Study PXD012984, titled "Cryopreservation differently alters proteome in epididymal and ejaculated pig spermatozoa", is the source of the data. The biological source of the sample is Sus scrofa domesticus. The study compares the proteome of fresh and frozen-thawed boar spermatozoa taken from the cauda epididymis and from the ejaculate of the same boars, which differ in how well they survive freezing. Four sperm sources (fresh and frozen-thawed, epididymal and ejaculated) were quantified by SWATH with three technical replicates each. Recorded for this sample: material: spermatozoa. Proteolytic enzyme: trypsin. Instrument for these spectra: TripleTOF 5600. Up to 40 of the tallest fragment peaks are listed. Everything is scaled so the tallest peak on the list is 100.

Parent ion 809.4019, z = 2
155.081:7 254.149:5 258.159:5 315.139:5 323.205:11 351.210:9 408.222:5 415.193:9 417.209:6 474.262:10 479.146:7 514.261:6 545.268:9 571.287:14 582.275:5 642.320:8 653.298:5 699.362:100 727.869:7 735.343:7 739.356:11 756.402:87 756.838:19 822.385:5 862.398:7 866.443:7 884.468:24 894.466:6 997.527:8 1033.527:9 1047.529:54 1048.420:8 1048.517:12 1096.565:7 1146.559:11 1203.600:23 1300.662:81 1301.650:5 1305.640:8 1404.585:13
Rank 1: YGPPGVYQPGQIADR (confidence 99%)
Modifications: none
Calculated mass: 1616.7947 Da
Precursor error: -3.4 ppm
Explained intensity: 71%
Bond coverage: 8 of 14
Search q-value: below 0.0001
Fragment matches:
699.362: y13(2+)
756.402: y7
1300.662: y12
1047.529: y9
884.468: y8
1203.600: y11
571.287: b6
474.262: y4
415.193: b4
545.268: int. PGVYQ
642.320: y6-NH3
155.081: int. GP
727.869: y14(2+)
862.398: b8
866.443: y8-H2O
514.261: int. PPGVY
254.149: int. PGV